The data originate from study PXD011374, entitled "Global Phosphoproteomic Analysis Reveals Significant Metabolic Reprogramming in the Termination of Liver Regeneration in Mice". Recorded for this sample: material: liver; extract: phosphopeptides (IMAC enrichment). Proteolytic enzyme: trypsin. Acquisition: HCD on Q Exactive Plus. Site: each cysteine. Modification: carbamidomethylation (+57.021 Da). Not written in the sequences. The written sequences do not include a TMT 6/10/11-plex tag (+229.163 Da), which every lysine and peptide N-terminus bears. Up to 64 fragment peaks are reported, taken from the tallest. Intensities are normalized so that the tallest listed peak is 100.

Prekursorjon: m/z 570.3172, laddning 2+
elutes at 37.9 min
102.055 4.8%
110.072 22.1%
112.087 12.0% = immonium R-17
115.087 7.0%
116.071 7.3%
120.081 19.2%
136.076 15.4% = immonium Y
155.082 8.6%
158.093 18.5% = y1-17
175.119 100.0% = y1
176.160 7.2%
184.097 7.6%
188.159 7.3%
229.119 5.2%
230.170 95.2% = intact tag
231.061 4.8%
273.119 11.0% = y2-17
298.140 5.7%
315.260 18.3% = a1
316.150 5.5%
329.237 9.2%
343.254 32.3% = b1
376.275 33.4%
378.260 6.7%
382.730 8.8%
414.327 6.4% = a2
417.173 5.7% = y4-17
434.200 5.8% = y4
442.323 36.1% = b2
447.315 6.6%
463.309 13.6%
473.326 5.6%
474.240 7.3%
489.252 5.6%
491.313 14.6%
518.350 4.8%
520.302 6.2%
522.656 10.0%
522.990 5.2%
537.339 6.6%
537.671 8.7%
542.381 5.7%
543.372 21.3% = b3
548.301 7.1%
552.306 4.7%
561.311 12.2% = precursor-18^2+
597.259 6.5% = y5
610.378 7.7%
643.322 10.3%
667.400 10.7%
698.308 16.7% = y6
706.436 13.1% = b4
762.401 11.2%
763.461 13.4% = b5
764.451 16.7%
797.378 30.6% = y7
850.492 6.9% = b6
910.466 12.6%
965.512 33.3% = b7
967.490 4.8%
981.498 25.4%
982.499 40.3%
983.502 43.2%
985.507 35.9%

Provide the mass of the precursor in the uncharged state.
It comes to 1138.620 Da, via (m/z − 1.00728) × 2.

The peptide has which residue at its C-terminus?
R, arginine.

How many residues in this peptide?
8 amino acid residues.

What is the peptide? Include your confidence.
LVTYGSDR
Confidence: very strong
Competing matches: -